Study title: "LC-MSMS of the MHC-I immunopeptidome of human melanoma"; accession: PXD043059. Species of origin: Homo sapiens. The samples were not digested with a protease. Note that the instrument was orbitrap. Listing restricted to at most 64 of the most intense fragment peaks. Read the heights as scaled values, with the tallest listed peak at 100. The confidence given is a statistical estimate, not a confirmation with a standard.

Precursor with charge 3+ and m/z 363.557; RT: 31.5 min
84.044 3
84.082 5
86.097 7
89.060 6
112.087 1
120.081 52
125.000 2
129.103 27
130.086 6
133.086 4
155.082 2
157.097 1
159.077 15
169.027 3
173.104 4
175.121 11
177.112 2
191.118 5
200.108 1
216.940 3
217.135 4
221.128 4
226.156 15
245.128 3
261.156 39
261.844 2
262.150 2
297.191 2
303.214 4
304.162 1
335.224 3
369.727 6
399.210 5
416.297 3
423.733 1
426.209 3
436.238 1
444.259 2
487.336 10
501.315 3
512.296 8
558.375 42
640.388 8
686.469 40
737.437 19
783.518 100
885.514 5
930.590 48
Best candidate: SAFPKAAIKR 0.99
Theoretical neutral mass: 1087.6502 Da
Share of listed intensity explained: 68%
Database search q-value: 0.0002
From protein: Transcription initiation factor TFIID subunit 11 (TAF11, Q15544)
Taxon: Homo sapiens
Fragment annotation: [(84.082, "imm. K-NH3"), (86.097, "imm. L/I"), (112.087, "imm. R-NH3"), (120.081, "imm. F"), (159.077, "b2"), (175.121, "y1"), (217.135, "int(FP-CO)"), (226.156, "int(PK)"), (245.128, "int(FP)"), (261.844, "y7^3"), (297.191, "int(PKA)"), (303.214, "y2"), (335.224, "y6-NH3^2"), (416.297, "y3"), (444.259, "int(AFPK)"), (487.336, "y4"), (501.315, "y9^2"), (558.375, "y5"), (686.469, "y6"), (783.518, "y7"), (930.590, "y8")]